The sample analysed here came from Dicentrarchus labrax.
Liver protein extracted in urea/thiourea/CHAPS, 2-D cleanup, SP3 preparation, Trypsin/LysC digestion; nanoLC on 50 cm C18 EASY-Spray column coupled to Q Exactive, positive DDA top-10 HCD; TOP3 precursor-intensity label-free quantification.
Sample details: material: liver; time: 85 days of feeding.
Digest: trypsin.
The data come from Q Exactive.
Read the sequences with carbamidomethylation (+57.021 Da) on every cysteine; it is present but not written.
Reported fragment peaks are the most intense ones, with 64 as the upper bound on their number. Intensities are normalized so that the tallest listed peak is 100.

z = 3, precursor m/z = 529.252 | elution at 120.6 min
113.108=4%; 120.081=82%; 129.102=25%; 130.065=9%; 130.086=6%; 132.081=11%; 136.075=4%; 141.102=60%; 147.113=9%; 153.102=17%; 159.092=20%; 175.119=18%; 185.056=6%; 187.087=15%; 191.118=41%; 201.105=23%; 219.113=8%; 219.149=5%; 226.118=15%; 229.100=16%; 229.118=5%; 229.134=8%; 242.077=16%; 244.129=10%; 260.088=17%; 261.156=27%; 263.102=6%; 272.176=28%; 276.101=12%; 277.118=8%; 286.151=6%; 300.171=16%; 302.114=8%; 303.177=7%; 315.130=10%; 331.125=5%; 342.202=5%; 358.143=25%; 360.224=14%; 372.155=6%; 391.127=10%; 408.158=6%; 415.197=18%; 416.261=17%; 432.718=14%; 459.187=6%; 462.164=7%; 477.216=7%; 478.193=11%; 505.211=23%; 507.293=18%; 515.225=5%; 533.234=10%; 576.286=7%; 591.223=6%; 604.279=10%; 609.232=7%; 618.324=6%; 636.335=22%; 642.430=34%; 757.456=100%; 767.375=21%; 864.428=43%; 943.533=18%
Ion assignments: 147.113 [y1 +K]; 261.156 [y2 +N]; 360.224 [y3 +V]; 507.293 [y4 +F]; 636.335 [y5 +E]; 767.375 [y6 +M]; 864.428 [y7 +P]; 432.718 [y7++]; 219.113 [b2 +AF]; 478.193 [b5 +DSG]; 609.232 [b6 +M]; 129.102 [y1-H2O]; 130.086 [y1-NH3]; 244.129 [y2-NH3]; 618.324 [y5-H2O]; 591.223 [b6-H2O]; 191.118 [a2]; 242.077 [int DSG-H2O]; 260.088 [int DSG]; 276.101 [int SGM]; 358.143 [int PME]; 391.127 [int DSGM]; 408.158 [int MEF]; 505.211 [int PMEF]; 604.279 [int PMEFV]; 120.081 [F immonium]
Assignment: AFDSGMLPMEFVNK (99%)
PTMs: none | Calculated monoisotopic mass: 1584.7316 Da | Backbone bonds with an ion: 10 of 13 | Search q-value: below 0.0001 | Neutral mass: 1584.734 Da | Order not fixed by the main ion series: A1-F2, D3-G5
Likely also present: LWDLLLQR (2+), giving 175.119 [y1]; 300.171 [b2]; 303.177 [y2]; 415.197 [b3]; 416.261 [y3]; 642.430 [y5]; 757.456 [y6]; 943.533 [y7]